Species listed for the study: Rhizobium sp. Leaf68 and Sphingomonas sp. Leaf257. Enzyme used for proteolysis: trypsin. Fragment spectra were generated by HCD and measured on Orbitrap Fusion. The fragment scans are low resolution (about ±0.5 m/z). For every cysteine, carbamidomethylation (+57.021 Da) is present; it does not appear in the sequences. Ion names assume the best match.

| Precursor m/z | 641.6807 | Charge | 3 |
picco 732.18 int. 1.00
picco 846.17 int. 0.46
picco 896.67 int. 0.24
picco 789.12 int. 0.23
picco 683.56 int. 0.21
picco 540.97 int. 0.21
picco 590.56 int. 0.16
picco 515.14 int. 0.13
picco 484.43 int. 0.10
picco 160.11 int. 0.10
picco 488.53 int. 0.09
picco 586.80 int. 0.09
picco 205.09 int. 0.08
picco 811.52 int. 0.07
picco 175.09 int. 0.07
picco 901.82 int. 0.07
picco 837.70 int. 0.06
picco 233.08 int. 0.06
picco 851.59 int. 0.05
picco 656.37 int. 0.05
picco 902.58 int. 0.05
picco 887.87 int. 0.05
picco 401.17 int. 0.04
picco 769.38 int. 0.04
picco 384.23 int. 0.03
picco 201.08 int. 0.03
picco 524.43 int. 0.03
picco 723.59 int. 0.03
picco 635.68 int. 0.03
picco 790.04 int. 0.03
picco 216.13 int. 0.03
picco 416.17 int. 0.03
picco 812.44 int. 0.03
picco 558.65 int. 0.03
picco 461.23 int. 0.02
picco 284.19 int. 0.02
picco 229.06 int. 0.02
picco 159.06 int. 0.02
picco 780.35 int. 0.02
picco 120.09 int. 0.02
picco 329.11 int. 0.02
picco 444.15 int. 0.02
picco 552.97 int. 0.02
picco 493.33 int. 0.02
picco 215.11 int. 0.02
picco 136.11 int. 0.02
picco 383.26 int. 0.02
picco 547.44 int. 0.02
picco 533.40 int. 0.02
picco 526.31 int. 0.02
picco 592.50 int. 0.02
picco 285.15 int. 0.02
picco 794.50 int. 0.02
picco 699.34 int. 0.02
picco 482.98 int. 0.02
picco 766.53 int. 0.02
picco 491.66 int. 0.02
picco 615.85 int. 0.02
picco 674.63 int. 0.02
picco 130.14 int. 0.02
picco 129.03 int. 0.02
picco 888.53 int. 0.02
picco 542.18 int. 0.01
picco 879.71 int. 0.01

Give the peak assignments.
imm(W) 159.06, y1+ 175.09, a2+ 205.09, b2-H2O+ 215.11, b2+ 233.08, b3-H2O+ 329.11, y3-NH3+ 384.23, y3+ 401.17, b4-NH3+ 444.15, b4+ 461.23, y8++ 484.43, y12+++ 488.53, y9++ 540.97, y10++ 590.56, y11++ 683.56, y12++ 732.18, y13++ 789.12, y7+ 811.52, y7+ isotope 812.44, y14++ 846.17, y15++ 896.67

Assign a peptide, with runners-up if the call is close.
{"MTNNPWVIRPSLIPER": "99%"}

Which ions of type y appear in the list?
y1, y3, y7, y8, y9, y10, y11, y12, y13, y14 and y15.

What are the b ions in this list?
b2 and b4.

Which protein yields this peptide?
Glucokinase (glk, A0A7Y7UQE6, Sphingomonas sanguinis), residues 76 to 91.

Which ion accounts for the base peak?
m/z 732.18 is labelled y12++, which refers to the last 12 residues (PWVIRPSLIPER), charge 2+.